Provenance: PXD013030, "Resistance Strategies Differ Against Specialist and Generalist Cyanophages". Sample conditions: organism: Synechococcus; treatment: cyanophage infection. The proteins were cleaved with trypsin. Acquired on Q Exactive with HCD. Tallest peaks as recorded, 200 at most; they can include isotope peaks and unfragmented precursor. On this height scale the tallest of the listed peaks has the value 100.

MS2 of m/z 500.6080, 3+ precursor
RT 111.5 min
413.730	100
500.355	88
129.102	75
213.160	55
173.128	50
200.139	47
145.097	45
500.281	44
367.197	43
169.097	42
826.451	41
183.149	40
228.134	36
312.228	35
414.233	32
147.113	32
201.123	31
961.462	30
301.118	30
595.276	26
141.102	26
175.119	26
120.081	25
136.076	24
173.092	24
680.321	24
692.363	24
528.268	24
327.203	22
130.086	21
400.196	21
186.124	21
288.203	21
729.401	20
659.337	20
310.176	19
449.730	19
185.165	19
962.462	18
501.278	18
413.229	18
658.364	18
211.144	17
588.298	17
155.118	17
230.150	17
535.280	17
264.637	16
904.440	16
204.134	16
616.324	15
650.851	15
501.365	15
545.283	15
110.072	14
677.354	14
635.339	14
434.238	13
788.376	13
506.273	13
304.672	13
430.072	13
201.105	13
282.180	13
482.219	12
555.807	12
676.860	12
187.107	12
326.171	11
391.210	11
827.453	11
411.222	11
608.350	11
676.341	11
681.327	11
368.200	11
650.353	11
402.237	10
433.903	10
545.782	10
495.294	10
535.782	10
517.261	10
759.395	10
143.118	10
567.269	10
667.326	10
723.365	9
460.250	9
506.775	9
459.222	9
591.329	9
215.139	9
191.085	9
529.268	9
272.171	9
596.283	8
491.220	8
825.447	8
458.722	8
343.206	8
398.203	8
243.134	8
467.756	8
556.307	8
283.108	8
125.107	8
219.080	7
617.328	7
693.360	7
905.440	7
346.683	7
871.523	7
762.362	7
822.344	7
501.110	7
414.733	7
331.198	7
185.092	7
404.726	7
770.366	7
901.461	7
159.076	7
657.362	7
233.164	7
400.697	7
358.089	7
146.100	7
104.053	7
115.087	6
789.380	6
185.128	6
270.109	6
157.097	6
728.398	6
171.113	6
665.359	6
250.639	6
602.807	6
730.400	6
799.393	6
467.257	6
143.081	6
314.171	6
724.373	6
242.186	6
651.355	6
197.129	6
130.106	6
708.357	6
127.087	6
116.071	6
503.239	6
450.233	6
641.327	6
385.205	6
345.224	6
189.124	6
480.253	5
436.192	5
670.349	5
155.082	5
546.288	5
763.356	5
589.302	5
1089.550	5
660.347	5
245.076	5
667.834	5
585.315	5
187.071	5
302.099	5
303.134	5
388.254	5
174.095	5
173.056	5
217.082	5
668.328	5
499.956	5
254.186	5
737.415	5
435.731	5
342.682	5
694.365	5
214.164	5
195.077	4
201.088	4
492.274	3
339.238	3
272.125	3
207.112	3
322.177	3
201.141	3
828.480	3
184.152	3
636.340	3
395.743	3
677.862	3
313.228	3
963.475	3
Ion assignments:
129.102  y1-18
173.128  a2
147.113  y1
201.123  b2
961.462  y8
136.076  imm. Y
692.363  y5
130.086  y1-17
310.176  y2
962.462  y8 13C
650.851  y11(2+) 13C
545.283  y9(2+)
677.354  b12(2+)
434.238  y11(3+) 13C
482.219  y3
650.353  y11(2+)
433.903  y11(3+)
545.782  y9(2+) 13C
693.360  y5 13C
346.683  y5(2+)
404.726  b8(2+)
651.355  y11(2+) 13C2
130.106  y1-18 13C
546.288  y9(2+) 13C2
1089.550  y9
694.365  y5 13C2
677.862  b12(2+) 13C
Peptide call: LSPIKPGDPID(+57.02)YK - 60%; or LSPIKPGDPIDYK(+57.02) - 10%
Localization is not certain.